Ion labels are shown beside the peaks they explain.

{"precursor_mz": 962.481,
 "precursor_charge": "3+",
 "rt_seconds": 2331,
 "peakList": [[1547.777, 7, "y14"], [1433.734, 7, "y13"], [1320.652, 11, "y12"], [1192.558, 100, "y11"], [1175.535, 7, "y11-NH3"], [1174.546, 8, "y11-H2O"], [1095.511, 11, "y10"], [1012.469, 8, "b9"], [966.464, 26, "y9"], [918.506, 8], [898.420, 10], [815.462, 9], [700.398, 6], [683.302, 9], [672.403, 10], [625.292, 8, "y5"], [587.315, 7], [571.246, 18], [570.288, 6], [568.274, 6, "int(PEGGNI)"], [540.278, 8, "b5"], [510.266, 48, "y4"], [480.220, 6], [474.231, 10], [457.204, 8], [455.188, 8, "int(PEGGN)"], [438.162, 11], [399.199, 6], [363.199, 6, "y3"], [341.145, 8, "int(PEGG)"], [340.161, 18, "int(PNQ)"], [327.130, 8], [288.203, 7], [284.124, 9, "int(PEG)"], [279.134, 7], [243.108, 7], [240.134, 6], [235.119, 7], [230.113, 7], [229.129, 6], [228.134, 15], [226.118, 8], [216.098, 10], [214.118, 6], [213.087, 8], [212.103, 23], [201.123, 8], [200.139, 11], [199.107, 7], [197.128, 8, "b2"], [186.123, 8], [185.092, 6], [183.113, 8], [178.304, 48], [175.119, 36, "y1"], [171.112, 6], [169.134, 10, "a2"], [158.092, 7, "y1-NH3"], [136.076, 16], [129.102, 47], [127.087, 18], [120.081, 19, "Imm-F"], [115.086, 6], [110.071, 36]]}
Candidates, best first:
  VPNQTQNTELNVNLKPEGGNIDFTSR 99%
PTMs: none | Elemental formula: C122H197N37O44 | Intensity explained: 45% | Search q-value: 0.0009 | Observed mass: 2884.421 Da

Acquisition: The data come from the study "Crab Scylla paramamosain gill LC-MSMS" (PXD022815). Sample: Scylla paramamosain. Proteins were digested with trypsin. The fragmentation method was HCD, and the measurements were made on Orbitrap Fusion Lumos.